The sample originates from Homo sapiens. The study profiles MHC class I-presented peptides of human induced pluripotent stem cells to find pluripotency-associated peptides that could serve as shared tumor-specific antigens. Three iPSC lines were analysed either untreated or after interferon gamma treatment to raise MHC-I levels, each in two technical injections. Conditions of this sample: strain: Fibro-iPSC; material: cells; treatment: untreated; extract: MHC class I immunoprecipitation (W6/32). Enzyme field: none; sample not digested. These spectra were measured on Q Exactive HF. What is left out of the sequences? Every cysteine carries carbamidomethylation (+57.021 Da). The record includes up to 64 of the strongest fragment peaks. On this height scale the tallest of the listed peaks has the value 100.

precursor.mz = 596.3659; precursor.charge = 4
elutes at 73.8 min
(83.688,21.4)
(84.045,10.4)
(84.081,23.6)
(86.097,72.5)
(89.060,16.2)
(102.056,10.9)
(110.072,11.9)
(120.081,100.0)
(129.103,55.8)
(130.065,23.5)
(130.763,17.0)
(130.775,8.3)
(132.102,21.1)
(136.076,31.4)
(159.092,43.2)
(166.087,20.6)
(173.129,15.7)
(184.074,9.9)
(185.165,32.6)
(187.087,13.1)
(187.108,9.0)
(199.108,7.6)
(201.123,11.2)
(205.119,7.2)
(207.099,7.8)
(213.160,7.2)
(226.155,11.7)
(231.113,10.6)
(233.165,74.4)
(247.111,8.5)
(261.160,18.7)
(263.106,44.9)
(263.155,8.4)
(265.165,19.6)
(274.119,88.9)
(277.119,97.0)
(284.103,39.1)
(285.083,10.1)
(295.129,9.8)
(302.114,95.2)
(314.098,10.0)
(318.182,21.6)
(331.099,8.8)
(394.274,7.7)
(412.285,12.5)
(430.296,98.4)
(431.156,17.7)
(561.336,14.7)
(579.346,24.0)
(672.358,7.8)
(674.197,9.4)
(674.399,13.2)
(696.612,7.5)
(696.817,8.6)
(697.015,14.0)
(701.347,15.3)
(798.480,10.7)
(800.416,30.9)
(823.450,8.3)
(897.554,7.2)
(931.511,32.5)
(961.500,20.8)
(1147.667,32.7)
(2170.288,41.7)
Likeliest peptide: VIVTRSGAILPKPVKMSFGLLR, 0.60
Observed mass: 2381.434 Da
Ion assignments: 84.081 K-NH3 immonium, 86.097 L/I immonium, 120.081 F immonium, 185.165 a2, 213.160 b2, 674.399 y6-H2O, 823.450 y7, 897.554 b9, 1147.667 y10, 2170.288 y20